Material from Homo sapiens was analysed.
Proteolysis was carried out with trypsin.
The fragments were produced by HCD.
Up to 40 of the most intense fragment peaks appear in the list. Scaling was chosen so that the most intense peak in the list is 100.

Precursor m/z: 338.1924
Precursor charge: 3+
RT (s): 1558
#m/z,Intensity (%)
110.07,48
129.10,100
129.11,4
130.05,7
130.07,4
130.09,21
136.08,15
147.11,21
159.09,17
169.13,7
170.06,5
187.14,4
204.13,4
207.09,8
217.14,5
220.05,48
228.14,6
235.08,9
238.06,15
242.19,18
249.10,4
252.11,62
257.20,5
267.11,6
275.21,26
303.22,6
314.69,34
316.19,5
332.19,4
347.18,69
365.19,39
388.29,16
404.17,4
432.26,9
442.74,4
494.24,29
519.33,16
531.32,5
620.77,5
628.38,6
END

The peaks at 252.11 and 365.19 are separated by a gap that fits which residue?
The match is leucine or isoleucine (L/I): gap 113.08, residue mass 113.08.

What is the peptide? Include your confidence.
1) HNLEMLKK (near certain, 99%)

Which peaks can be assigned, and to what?
m/z 147.11: y1
m/z 275.21: y2
m/z 388.29: y3
m/z 519.33: y4
m/z 252.11: b2
m/z 365.19: b3
m/z 494.24: b4
m/z 129.10: y1-H2O
m/z 130.09: y1-NH3
m/z 257.20: y2-H2O
m/z 235.08: b2-NH3
m/z 347.18: b3-H2O
m/z 332.19: precursor-H2O 3+
m/z 228.14: internal NL
m/z 242.19: internal LK
m/z 110.07: imm H

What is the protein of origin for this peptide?
Putative tripartite motif-containing protein 49B (TRIM49B, A6NDI0), residues 196 to 203 (shared; other genes: 3).

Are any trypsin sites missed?
Yes; the enzyme missed 1, after K7.

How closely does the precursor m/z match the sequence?
Error +1.8 ppm vs. calculated m/z 338.1918.

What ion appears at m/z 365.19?
The ion b3 gives the peak at m/z 365.19; it corresponds to the first 3 residues (HNL), charge 1+.